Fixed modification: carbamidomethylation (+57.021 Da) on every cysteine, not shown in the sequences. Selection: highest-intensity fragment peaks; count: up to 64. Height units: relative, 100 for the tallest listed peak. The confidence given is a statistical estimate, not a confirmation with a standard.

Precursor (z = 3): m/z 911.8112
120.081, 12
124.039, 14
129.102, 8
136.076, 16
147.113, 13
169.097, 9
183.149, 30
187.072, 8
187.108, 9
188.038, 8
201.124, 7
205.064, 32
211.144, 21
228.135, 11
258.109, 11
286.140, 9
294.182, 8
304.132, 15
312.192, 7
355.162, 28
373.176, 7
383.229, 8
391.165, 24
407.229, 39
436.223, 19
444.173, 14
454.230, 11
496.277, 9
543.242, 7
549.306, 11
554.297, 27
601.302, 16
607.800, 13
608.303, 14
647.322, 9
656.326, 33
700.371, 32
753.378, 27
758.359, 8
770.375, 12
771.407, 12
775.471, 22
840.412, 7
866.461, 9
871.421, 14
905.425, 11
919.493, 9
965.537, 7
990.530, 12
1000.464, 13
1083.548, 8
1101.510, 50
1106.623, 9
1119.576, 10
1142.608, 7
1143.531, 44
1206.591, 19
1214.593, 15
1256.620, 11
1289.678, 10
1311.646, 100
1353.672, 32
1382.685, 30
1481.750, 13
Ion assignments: [(147.113, "y1"), (294.182, "y2"), (775.471, "y7"), (1106.623, "y10"), (228.135, "b2"), (129.102, "y1-H2O"), (120.081, "imm. F"), (136.076, "imm. Y")]
Top hit: LNVDEEPAIAGQYQVMSIPTLAVFK
Chance of being right: 0.55

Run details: The protease used was trypsin. Fragmentation by HCD; spectra measured on Orbitrap Exploris 480.